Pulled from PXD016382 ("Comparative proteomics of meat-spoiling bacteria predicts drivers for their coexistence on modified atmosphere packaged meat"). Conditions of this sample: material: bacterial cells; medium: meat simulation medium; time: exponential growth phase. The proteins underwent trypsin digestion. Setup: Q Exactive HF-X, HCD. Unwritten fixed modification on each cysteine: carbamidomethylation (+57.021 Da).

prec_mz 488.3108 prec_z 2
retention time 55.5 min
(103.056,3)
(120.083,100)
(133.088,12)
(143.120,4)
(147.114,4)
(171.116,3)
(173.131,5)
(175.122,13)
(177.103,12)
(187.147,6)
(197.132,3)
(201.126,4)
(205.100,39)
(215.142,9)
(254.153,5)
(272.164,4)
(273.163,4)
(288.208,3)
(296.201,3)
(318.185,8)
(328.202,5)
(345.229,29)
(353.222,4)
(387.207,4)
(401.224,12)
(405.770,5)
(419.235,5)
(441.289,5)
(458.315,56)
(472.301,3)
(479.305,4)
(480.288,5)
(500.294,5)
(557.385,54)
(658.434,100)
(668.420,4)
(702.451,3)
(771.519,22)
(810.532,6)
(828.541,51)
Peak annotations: 658.434 y6+ | 120.083 imm F | 458.315 y4+ | 557.385 y5+ | 828.541 y8+ | 205.100 b2+ | 345.229 y3+ | 771.519 y7+ | 175.122 y1+ | 177.103 a2+ | 401.224 b4-H2O+ | 215.142 internal-LT | 318.185 b3+ | 810.532 y8-H2O+ | 187.147 internal-LT-CO | 254.153 internal-GLT-H2O | 328.202 y3-NH3+ | 419.235 b4+ | 500.294 b5-H2O+ | 441.289 y4-NH3+ | 405.770 y8-H2O++ | 173.131 internal-TV-CO | 272.164 internal-GLT | 201.126 internal-TV | 143.120 internal-GL-CO | 479.305 prec-H2O++ | 171.116 internal-GL | 288.208 y2+ | 197.132 internal-LT-H2O
Call: FGLTVIGIR 99%
PTMs: none | Molecular formula: C46H78N12O11 | Monoisotopic mass: 974.5913 Da | Error: +16.1 ppm | Bond coverage: 8 of 8 | From protein: TrkA family potassium uptake protein (CKN69_11330, A0A2R8A1I4) | Protein positions: 173-181 | Protein's organism: Carnobacterium divergens